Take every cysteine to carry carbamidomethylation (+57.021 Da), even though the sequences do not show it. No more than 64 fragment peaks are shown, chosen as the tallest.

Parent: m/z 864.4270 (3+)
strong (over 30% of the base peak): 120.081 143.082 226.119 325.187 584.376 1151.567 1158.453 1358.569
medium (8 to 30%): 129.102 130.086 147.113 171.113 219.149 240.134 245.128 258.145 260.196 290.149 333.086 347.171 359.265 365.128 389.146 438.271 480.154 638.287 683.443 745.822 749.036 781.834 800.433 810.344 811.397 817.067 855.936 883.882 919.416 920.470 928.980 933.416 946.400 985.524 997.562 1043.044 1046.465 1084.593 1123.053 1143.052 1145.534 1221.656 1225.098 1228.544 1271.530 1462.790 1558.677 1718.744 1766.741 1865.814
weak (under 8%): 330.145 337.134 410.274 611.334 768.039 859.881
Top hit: [+43.0058]-VFGCDLQEHLQHSGQEVPQVLK
Chance of being right: 99%
Also possible: none
Chemical formula: C112H175N33O36S | Theoretical neutral mass: 2590.2598 Da | Precursor mass error: -0.3 ppm | Explained intensity: 64% | Source protein: Rho GTPase-activating protein 30 (ARHGAP30, Q7Z6I6) | Protein positions: 17-38 | Precursor neutral mass: 2590.259 Da
What each peak is:
- y1, 147.113
- y2, 260.196
- y3, 359.265
- y5, 584.376
- y6, 683.443
- y9, 997.562
- y10, 1084.593
- y11, 1221.656
- y11^2+, 611.334
- y13, 1462.790
- y14^2+, 800.433
- y16^2+, 928.980
- y17^2+, 985.524
- y18^2+, 1043.044
- y19^2+, 1123.053
- y19^3+, 749.036
- y20^2+, 1151.567
- y21^2+, 1225.098
- y21^3+, 817.067
- b1, 143.082
- b2, 290.149
- b3, 347.171
- y1-18, 129.102
- y1-17, 130.086
- y16-17^2+, 920.470
- y20-17^2+, 1143.052
- b12-17^2+, 745.822
- b16-17^2+, 946.400
- int. PQ, 226.119
- int. VPQ, 325.187
- int. GCD, 333.086
- int. FGC, 365.128
- int. CDL, 389.146
- int. PQVL, 438.271
- int. FGCD, 480.154
- imm(F), 120.081

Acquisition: Sampled organism(s): Homo sapiens. Sample details: clinical group: histologically normal; time: adult; material: natural killer cells; extract: basic reversed-phase peptide fractionation; method: basic reversed-phase fractionation, LTQ Orbitrap Elite; fraction: 01. The protease used was trypsin. Fragmentation by HCD.